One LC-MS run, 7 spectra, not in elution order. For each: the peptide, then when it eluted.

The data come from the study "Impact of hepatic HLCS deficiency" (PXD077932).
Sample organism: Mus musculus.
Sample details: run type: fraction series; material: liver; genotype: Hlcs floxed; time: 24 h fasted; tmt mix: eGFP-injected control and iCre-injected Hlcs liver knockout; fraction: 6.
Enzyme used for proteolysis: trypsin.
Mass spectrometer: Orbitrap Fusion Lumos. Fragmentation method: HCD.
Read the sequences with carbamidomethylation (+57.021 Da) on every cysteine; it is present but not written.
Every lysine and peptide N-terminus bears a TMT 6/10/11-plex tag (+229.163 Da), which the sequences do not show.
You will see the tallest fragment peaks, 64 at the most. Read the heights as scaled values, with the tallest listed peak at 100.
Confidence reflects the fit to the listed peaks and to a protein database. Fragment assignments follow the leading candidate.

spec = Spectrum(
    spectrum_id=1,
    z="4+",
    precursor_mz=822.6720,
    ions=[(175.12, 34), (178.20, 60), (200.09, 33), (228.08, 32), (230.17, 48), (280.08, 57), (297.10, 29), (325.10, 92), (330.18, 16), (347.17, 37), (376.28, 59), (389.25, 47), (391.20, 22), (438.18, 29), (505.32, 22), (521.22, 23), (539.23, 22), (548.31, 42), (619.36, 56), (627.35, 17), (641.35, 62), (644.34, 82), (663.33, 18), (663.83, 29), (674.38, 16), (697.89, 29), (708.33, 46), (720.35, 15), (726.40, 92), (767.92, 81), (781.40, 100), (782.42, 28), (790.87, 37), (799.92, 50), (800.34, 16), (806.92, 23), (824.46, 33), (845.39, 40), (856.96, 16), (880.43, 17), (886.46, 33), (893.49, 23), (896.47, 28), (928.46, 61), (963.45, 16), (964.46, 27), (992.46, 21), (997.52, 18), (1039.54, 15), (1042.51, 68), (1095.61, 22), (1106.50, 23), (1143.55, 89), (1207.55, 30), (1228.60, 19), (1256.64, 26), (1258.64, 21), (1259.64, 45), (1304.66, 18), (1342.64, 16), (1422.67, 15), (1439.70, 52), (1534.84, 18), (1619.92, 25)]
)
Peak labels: y1 (376.28), y2 (505.32), y3 (619.36), y4 (782.42), y5 (896.47), y6 (997.52), y9 (1228.60), y10 (1342.64), y11 (1439.70), y11(2+) (720.35), b8 (1095.61), b8(2+) (548.31), b9(2+) (641.35), b10(2+) (697.89), b11(2+) (726.40), b12(2+) (799.92), b23(3+) (928.46), y11-NH3 (1422.67), b12-CH4SO (1534.84), whole tag (230.17)
Best candidate: QRPGQGLEWIGM(ox)IHPNSGSTNYNEK [very strong]
Recorded at 56.3 min

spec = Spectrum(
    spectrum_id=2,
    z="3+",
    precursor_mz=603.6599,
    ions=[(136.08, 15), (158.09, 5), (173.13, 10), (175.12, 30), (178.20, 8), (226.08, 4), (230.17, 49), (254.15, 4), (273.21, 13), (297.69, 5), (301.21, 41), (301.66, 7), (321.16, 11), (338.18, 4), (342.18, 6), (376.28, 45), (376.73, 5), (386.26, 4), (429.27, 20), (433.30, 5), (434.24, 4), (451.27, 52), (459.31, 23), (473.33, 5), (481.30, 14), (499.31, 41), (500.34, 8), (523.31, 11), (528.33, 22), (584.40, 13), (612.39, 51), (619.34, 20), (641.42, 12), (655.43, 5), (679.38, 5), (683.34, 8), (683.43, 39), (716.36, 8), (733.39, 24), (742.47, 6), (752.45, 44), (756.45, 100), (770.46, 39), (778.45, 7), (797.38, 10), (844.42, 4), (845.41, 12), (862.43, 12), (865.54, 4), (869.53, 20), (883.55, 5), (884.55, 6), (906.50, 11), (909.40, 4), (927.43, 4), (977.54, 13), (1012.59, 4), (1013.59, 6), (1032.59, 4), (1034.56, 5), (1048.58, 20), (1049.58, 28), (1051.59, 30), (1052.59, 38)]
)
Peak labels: y1 (376.28), y2 (523.31), y3 (683.34), y3(2+) (342.18), y4 (797.38), b1 (301.21), b3 (499.31), b4 (612.39), b5 (683.43), b6 (770.46), b7 (883.55), b8 (1012.59), y2-CH4SO (459.31), y3-CH4SO (619.34), y4-CH4SO (733.39), y5-CH4SO (862.43), y5-NH3 (909.40), b3-H2O (481.30), b6-H2O (752.45), b7-H2O (865.54), a1 (273.21), a4 (584.40), a5 (655.43), a6 (742.47), whole tag (230.17)
Best candidate: APTLASLENCM(ox)K [very strong]
Probable second peptide in the scan: AQVLDLYR (2+, m/z 603.86): y1 (175.12), y2 (338.18), b2 (429.27), y3 (451.27), b3 (528.33), b4 (641.42), y5 (679.38), b5 (756.45), y6 (778.45), b6 (869.53), y7 (906.50), b7 (1032.59)
Recorded at 56.0 min

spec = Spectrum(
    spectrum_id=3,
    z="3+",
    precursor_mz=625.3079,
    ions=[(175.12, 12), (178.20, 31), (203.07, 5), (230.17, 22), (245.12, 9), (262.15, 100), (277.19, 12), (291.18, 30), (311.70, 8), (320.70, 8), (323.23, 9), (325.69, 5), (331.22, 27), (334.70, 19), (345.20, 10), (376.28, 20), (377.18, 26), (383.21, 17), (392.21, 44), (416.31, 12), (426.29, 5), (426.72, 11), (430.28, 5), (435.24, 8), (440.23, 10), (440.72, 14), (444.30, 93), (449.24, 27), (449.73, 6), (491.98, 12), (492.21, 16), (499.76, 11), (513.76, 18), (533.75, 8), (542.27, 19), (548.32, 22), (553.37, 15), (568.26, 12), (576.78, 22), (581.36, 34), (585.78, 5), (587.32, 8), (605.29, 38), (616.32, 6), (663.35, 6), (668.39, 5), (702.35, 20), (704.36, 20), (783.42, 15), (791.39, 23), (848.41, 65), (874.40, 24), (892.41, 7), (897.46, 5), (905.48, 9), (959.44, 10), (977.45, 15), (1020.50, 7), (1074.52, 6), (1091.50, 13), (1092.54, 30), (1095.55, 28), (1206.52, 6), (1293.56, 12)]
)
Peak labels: y1 (175.12), y2 (262.15), y3 (377.18), y4 (492.21), y5 (605.29), y6 (704.36), y7 (791.39), y8 (848.41), y9 (977.45), y10 (1091.50), y11 (1206.52), y12 (1293.56), b1 (331.22), b2 (444.30), b3 (581.36), b3(2+) (291.18), b4 (668.39), b4(2+) (334.70), b5 (783.42), b5(2+) (392.21), b6 (897.46), b6(2+) (449.24), b7(2+) (513.76), b8(2+) (542.27), b9(2+) (585.78), y2-NH3 (245.12), y9-H2O (959.44), b2-H2O (426.29), b4-H2O(2+) (325.69), b5-H2O(2+) (383.21), b6-H2O(2+) (440.23), b6-NH3(2+) (440.72), b8-NH3(2+) (533.75), b9-H2O(2+) (576.78), a2 (416.31), a3 (553.37), int SD (203.07), whole tag (230.17)
Best candidate: TLHSDNEGSVIDDSR [very strong]
Recorded at 33.2 min

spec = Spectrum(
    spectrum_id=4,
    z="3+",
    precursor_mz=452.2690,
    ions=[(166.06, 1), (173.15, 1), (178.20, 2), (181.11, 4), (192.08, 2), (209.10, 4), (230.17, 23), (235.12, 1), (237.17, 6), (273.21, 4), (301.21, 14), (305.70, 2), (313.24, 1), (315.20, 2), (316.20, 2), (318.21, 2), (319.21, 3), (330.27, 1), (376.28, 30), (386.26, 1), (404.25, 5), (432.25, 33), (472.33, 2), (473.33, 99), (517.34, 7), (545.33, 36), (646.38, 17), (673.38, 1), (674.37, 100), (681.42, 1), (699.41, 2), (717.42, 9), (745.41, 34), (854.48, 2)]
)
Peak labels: y1 (376.28), y2 (473.33), y2(2+) (237.17), y3(2+) (305.70), y4 (681.42), b1 (301.21), b2 (432.25), b3 (545.33), b4 (674.37), b5 (745.41), a1 (273.21), a2 (404.25), a3 (517.34), a4 (646.38), a5 (717.42), int AH-CO (181.11), int AH (209.10), int HP (235.12), whole tag (230.17)
Best candidate: AMLEAHPK [very strong]
Recorded at 35.8 min

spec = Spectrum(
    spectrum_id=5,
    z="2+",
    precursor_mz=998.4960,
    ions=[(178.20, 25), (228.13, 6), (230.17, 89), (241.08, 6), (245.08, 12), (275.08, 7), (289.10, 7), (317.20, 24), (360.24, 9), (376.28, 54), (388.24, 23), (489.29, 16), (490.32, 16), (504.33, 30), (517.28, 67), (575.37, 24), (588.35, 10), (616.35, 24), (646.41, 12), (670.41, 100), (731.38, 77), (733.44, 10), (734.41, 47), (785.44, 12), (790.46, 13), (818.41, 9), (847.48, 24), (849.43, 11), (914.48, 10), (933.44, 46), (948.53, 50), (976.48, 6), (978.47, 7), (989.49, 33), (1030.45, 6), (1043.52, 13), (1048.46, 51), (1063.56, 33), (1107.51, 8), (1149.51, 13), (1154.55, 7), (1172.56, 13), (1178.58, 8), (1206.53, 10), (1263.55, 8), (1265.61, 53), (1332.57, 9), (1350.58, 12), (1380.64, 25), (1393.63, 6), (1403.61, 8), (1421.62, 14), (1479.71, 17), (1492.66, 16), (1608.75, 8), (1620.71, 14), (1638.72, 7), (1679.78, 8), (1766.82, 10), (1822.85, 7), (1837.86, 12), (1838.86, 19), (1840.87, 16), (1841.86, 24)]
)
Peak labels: y1 (376.28), y2 (504.33), y3 (575.37), y4 (646.41), y5 (733.44), y6 (790.46), y7 (847.48), y8 (948.53), y9 (1063.56), y10 (1178.58), y11 (1265.61), y12 (1380.64), y13 (1479.71), y14 (1608.75), y15 (1679.78), b1 (317.20), b2 (388.24), b3 (517.28), b4 (616.35), b5 (731.38), b6 (818.41), b7 (933.44), b8 (1048.46), b9 (1149.51), b10 (1206.53), b11 (1263.55), b12 (1350.58), b13 (1421.62), b14 (1492.66), b15 (1620.71), b8-H2O (1030.45), b12-H2O (1332.57), b13-H2O (1403.61), a2 (360.24), a3 (489.29), a4 (588.35), a13 (1393.63), parent-H2O(2+) (989.49), whole tag (230.17)
Best candidate: SAEVDSDDTGGSAAQK [very strong]
Recorded at 29.5 min

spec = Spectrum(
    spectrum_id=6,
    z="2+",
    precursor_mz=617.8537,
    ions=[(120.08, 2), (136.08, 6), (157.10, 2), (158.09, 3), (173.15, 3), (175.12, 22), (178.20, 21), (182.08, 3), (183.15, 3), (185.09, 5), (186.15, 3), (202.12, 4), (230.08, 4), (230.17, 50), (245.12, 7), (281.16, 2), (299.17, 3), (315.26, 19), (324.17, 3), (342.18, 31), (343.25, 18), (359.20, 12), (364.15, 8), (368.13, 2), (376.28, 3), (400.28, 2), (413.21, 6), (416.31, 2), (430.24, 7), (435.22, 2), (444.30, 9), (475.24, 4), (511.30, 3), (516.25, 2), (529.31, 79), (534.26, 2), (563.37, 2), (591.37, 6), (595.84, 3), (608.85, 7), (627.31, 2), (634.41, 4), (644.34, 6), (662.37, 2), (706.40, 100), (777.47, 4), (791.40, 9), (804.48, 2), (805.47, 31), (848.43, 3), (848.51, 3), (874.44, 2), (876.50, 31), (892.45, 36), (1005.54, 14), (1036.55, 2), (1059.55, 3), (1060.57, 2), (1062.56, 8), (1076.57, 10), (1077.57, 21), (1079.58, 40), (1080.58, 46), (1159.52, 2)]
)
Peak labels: y1 (175.12), y3 (359.20), y4 (430.24), y5 (529.31), y6 (644.34), y7 (791.40), y8 (892.45), b1 (343.25), b2 (444.30), b3 (591.37), b4 (706.40), b5 (805.47), b6 (876.50), y1-NH3 (158.09), y2-NH3 (245.12), y3-NH3 (342.18), y4-NH3 (413.21), y5-H2O (511.30), y6-NH3 (627.31), y8-H2O (874.44), a1 (315.26), a2 (416.31), a3 (563.37), a5 (777.47), a6 (848.51), parent-H2O(2+) (608.85), int PS-CO (157.10), int PS (185.09), int TFD (364.15), Imm-F (120.08), whole tag (230.17)
Best candidate: ITFDVAPSR [very strong]
Recorded at 55.8 min

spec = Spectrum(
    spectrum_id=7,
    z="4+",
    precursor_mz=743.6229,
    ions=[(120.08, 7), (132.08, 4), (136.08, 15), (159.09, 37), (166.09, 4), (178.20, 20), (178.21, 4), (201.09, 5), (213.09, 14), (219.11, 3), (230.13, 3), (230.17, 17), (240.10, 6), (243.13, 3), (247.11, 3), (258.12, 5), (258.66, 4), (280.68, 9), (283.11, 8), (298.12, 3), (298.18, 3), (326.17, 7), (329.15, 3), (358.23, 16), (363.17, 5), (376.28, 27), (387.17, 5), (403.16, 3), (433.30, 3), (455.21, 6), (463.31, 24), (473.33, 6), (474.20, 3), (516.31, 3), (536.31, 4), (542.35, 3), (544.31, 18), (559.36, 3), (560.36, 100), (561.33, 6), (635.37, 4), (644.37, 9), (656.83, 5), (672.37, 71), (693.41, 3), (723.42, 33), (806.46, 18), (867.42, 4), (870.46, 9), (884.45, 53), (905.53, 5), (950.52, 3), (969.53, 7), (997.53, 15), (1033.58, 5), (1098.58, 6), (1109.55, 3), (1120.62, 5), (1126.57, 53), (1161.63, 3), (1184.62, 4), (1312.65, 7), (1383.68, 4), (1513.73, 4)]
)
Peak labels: y1 (376.28), y2 (463.31), y3 (560.36), y3(2+) (280.68), y4 (723.42), y5 (870.46), y6 (969.53), y9 (1184.62), b1 (358.23), b2 (544.31), b3 (672.37), b5 (884.45), b6 (997.53), b7 (1126.57), b8 (1312.65), b9 (1383.68), y3-H2O (542.35), y5-CH4SO (806.46), y6-CH4SO (905.53), y8-CH4SO (1033.58), y9-CH4SO (1120.62), b5-NH3 (867.42), b7-NH3 (1109.55), a2 (516.31), a3 (644.37), a7 (1098.58), int AE (201.09), int PD (213.09), int WA-CO (230.13), int IE (243.13), int VM(ox) (247.11), int WA (258.12), int PDI (326.17), int AEQ (329.15), int QFS (363.17), int EWA (387.17), int PDIE (455.21), Imm-F (120.08), Imm-Y (136.08), Imm-W (159.09), whole tag (230.17)
Best candidate: QWQPDIEWAEQFSGAVM(ox)YPSK [very strong]
Recorded at 73.0 min